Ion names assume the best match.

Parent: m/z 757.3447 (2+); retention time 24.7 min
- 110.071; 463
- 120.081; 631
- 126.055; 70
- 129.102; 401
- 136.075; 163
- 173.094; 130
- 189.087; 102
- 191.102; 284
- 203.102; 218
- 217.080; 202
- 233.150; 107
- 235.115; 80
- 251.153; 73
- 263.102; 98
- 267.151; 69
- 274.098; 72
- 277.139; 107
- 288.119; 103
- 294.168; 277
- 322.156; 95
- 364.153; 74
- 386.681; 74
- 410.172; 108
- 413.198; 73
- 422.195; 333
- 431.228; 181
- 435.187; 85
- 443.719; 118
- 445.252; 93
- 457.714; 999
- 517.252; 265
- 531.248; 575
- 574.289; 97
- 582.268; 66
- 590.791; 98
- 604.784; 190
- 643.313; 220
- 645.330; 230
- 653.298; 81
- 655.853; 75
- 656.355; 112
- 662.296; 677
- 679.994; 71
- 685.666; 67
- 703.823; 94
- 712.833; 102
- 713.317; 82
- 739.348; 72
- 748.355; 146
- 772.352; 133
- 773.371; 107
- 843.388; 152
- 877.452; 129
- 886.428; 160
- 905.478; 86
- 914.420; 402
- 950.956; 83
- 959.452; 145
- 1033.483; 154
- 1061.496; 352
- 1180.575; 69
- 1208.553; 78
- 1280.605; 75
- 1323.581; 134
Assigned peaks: 457.714 (b8(2+)), 662.296 (b11(2+)), 120.081 (immonium F), 531.248 (b9(2+)), 110.071 (immonium H), 914.420 (b8), 1061.496 (b9), 422.195 (b7(2+)), 191.102 (y2), 294.168 (b2), 643.313 (b5), 217.080 (internal-DT), 604.784 (b10(2+)), 431.228 (b3), 886.428 (a8), 843.388 (b7), 1323.581 (b11), 772.352 (b6), 173.094 (y2-H2O), 410.172 (internal-FFD), 277.139 (b2-NH3), 288.119 (y3-H2O), 712.833 (b12(2+)), 189.087 (internal-DT-CO), 263.102 (internal-FD), 703.823 (b12-H2O(2+)), 435.187 (y4-H2O), 653.298 (y6-H2O), 1208.553 (b10), 386.681 (b6(2+)), 364.153 (internal-FDT), 413.198 (b7-H2O(2+))
Peptide candidates:
1. HRHPDEAAFFDTA | confident, 99%
Molecular formula: C67H92N20O21; Theoretical neutral mass: 1512.6746 Da; Error: +0.2 ppm; Cleavages seen: 10 of 12; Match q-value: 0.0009; From protein: Fibrinogen alpha chain (FGA, P02671); Position in protein: 511-523; Organism: Homo sapiens; Measured neutral mass: 1512.675 Da; Residues whose order the peaks leave open: H1-R2, P4-D5

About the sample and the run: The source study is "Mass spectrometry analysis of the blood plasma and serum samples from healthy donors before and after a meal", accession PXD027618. Material from Homo sapiens was analysed. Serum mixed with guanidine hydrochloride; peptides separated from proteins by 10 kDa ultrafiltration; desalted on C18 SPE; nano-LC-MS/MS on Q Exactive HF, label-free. Conditions of this sample: material: blood serum; clinical group: healthy; extract: endogenous peptides (below 10 kDa ultrafiltrate, C18 desalted). Digestion: none; peptides measured without protease treatment. For these measurements the instrument was Q Exactive HF.